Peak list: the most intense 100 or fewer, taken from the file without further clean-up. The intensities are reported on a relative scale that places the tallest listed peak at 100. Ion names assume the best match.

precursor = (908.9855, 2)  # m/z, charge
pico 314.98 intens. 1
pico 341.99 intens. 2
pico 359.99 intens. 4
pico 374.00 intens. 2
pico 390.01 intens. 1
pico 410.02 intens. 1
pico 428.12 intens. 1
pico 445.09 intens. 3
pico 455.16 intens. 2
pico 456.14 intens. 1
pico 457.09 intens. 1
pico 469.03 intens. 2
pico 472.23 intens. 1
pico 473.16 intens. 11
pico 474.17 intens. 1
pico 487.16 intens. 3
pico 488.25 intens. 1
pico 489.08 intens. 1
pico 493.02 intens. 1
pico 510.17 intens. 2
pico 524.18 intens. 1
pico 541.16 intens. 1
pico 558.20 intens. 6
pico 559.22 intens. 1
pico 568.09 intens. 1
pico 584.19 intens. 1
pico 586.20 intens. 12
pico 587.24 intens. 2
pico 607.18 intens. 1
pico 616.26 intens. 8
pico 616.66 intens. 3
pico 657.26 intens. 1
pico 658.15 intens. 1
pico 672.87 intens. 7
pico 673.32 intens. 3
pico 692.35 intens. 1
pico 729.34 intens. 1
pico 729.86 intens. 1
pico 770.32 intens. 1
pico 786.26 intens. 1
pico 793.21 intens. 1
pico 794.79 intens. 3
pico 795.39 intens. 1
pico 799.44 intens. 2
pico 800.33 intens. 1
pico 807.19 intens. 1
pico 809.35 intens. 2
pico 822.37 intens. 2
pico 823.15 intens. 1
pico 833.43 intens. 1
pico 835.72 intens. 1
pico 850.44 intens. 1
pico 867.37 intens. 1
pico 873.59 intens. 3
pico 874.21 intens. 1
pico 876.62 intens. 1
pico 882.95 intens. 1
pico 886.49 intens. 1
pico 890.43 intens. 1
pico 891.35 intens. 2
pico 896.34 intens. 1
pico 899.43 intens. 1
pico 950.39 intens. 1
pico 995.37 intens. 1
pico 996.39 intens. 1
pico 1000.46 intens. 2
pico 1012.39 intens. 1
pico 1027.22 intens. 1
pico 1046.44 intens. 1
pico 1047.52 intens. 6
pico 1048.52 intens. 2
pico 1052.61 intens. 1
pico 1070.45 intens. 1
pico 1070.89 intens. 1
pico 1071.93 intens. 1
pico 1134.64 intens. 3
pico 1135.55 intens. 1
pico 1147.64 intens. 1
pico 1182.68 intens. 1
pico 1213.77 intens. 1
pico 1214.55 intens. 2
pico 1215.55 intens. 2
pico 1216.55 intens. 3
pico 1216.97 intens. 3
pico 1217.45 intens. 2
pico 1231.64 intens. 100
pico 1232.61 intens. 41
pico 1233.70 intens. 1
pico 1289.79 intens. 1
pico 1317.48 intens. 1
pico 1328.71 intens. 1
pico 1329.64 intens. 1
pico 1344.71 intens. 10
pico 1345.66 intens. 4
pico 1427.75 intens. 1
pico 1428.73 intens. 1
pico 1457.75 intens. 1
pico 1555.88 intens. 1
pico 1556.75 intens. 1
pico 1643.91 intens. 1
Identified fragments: y9 1047.52; y10 +S 1134.64; y11 +P 1231.64; y11 2+ 616.26; y12 +I 1344.71; y12 2+ 672.87; y14 2+ +MI 794.79; b3 +VEM 359.99; b4 +I 473.16; b5 +I 586.20; y11-NH3 1214.55; a4 445.09; a5 558.20; b4 isotope 474.17; b5 isotope 587.24; y9 isotope 1048.52; y10 isotope 1135.55; y11 isotope 1232.61; y12 isotope 1345.66
Suggested sequence: VEMIIPSPQGYLVQSR - 0.99
Modifications: none
Monoisotopic mass: 1815.9553 Da
Backbone bonds with an ion: 6 of 15
Residues the ladder does not order: V1-E2, P8-R16

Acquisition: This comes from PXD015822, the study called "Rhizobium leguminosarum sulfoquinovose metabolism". Organism: Rhizobium cf. leguminosarum. Conditions of this sample: material: whole cell lysate; treatment: sulfoquinovose. Enzyme used for proteolysis: trypsin. MS/MS on LTQ Orbitrap Elite, fragmentation by CID. Fragments were measured at unit resolution, so match them within 0.5 m/z.